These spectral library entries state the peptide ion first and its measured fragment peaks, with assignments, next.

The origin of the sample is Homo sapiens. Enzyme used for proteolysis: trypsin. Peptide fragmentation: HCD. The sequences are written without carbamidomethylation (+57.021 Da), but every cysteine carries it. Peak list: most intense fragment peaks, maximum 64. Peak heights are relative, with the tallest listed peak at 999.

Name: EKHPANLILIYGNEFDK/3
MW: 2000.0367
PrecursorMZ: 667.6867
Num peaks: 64
110.071 72 H immonium
120.081 94 F immonium
129.102 88 y1-H2O
136.076 286 Y immonium
147.112 91 y1
175.119 79
199.180 240 LI-CO internal
225.042 60
227.175 148 LI internal
239.095 76
244.165 58
249.159 135 IY-CO internal
256.129 113
262.139 66 y2
277.154 70 IY internal
283.140 72 PAN internal
299.062 81
313.024 77
355.069 153
355.197 74
359.028 554
372.710 60
378.194 87
381.716 66
386.708 184 b7-H2O++
395.713 137 b7++
396.221 146 PANL internal
409.208 141 y3
420.739 67
426.233 64
429.089 156
429.254 114
429.747 229
436.693 81 y7++
438.258 261
443.250 204 b8-H2O++
452.255 302 b8++
486.292 59
492.257 61 b4
494.800 152
499.790 59 b9-H2O++
508.796 152 b9++
538.249 81 y4
562.301 70
652.293 113 y5
658.854 599
677.333 58 b6
709.315 659 y6
726.278 79
772.410 215 b7-H2O
790.420 300 b7
843.457 90
872.376 999 y7
875.495 71
885.491 150 b8-H2O
903.506 266 b8
920.452 112
985.460 466 y8
998.594 92
999.585 78
1016.587 248 b9
1059.610 77
1098.546 486 y9
1123.592 110
Estimated confidence: secure

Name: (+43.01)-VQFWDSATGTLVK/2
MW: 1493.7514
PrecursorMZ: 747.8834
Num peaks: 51
104.544 55
107.545 60
110.071 137
115.088 199 a1
119.601 57
120.081 399 F immonium
122.585 55
124.025 60
129.102 136 y1-H2O
130.086 90 y1-NH3
136.076 231
142.786 60
143.082 401 b1
143.641 70
147.113 446 y1
160.108 86
172.712 61
175.119 124
228.134 278
248.141 82 QF-CO internal
271.140 999 b2
276.135 122 QF internal
288.752 62
294.183 84
316.666 63
359.267 75 y3
385.749 75
391.171 70
400.197 78 b3-H2O
418.207 292 b3
432.934 66
457.243 91
496.008 62
517.333 121 y5
547.263 74
564.157 66
582.295 78
618.378 246 y6
667.845 227 y12-H2O++
691.725 79
715.740 91
724.741 101
731.385 393
738.258 115
776.452 129 y8
845.160 75
881.701 77
891.473 687 y9
1077.559 587 y10
1224.619 398 y11
1479.512 71
Estimated confidence: secure

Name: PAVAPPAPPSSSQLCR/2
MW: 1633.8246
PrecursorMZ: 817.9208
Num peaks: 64
133.043 13 C(cam) immonium
141.102 38 a2
169.097 123 b2
175.119 30 y1
176.049 20
200.066 17
204.043 82
240.134 19
266.149 59 APP internal
268.165 209 b3
273.065 25
291.075 14
311.208 75 a4
337.188 31 APPA internal
339.202 219 b4
363.200 17 PPAP internal
365.218 16 VAPP internal
374.112 70
392.123 21
408.258 17 a5
424.250 20
436.256 66 b5
452.758 18
488.213 15
516.250 48 y9++
526.261 16
576.350 19 a7
600.295 20 y11++
604.346 80 b7
621.833 167
648.821 999 y12++
654.320 20
672.357 22
684.341 38 y13++
692.668 14
700.662 26
700.991 24
701.338 19
706.337 227
706.672 233
706.813 11
707.002 305
710.430 16
715.884 24
716.371 15
782.377 58
787.379 25
795.887 156
799.377 15
808.880 71
849.447 14
919.438 107
921.451 16
934.439 28 y8
1031.494 203 y9
1102.525 18 y10
1199.584 144 y11
1242.659 119
1270.510 16
1272.523 17
1296.636 397 y12
1367.673 48 y13
1430.754 12
1431.738 13
Estimated confidence: secure